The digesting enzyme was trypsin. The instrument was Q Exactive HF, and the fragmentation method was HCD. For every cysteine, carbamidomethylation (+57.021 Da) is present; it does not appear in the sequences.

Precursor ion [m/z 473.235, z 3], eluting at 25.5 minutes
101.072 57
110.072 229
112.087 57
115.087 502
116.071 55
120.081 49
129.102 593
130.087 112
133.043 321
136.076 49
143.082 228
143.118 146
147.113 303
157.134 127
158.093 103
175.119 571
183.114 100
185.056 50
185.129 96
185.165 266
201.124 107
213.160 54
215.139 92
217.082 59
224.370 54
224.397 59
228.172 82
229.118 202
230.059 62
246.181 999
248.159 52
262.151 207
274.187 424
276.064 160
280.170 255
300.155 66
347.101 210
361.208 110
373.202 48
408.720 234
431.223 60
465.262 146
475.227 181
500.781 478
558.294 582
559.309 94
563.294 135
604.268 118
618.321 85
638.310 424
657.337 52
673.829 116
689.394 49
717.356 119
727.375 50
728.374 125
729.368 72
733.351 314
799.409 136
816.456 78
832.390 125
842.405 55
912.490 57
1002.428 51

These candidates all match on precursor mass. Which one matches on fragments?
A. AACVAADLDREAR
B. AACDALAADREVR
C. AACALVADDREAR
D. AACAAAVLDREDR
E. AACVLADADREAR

Answer: B

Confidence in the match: near certain
Annotation: y10(2+) at 558.294, y1 at 175.119, a2 at 115.087, y9(2+) at 500.781, y2 at 274.187, y11(2+) at 638.310, imm(C(cam)) at 133.043, y4(2+) at 280.170, y7(2+) at 408.720, b2 at 143.082, ACD internal at 347.101, EV internal at 229.118, CD internal at 276.064, y8(2+) at 465.262, y7-17 at 799.409, AL-28 internal at 157.134, y6-17 at 728.374, y12(2+) at 673.829, EV-28 internal at 201.124, y1-17 at 158.093, AL internal at 185.129, DAL internal at 300.155, imm(R-17) at 112.087, y8-17 at 912.490, y5-17 at 657.337, y6(2+) at 373.202